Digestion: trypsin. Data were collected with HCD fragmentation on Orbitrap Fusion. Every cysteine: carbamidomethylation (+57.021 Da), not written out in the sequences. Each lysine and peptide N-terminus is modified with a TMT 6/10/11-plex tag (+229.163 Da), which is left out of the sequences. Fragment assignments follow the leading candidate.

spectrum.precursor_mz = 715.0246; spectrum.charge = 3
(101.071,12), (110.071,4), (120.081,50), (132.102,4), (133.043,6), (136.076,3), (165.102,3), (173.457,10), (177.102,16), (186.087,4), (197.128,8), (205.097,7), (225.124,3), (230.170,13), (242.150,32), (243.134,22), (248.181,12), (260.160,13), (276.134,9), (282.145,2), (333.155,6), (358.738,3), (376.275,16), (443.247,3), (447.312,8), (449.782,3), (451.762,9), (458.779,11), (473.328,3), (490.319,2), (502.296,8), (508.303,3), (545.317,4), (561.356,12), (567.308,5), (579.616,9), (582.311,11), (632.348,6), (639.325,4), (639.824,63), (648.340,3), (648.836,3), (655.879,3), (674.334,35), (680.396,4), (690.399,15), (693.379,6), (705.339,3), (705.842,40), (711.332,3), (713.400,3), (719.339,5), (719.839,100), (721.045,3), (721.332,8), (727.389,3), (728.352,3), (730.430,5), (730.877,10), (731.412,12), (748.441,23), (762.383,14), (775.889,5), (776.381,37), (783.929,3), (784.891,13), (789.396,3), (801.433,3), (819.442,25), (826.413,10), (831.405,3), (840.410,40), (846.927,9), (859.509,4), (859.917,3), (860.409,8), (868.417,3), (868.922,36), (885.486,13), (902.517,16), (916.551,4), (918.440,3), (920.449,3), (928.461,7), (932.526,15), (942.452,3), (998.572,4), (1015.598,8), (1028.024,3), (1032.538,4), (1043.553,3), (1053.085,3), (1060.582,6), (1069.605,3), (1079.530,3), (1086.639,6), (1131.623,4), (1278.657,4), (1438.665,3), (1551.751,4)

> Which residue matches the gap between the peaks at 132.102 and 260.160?
Gap: 128.058 | Match: glutamine (Q) | Residue mass: 128.059

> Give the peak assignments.
101.071 is Imm-Q; 120.081 is Imm-F; 132.102 is y1; 133.043 is Imm-C(cam); 177.102 is internal GF-CO; 186.087 is internal QG; 205.097 is internal GF; 230.170 is intact tag; 242.150 is y2-H2O; 243.134 is y2-NH3; 260.160 is y2; 276.134 is internal FQ; 333.155 is internal QGF; 358.738 is b2^2; 458.779 is b4^2; 502.296 is b5^2; 582.311 is b6^2; 639.824 is b7^2; 711.332 is b8-NH3^2; 719.839 is b8^2; 776.381 is b9^2; 831.405 is b10-H2O^2; 840.410 is b10^2; 859.917 is b11-H2O^2; 860.409 is b11-NH3^2; 868.922 is b11^2; 916.551 is b4; 942.452 is b12^2; 1438.665 is b8; 1551.751 is b9

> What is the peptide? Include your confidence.
KEAESCDCLQGFQL
Match confidence: confident, 99%

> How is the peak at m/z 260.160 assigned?
The peak at m/z 260.160 is the ion y2, which here means the last 2 residues (QL), charge 1+.

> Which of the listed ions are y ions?
y1 and y2.

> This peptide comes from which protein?
Tubulin beta-4A chain (TUBB4A, P04350), residues 122 to 135 (other genes whose proteins hold it: 4).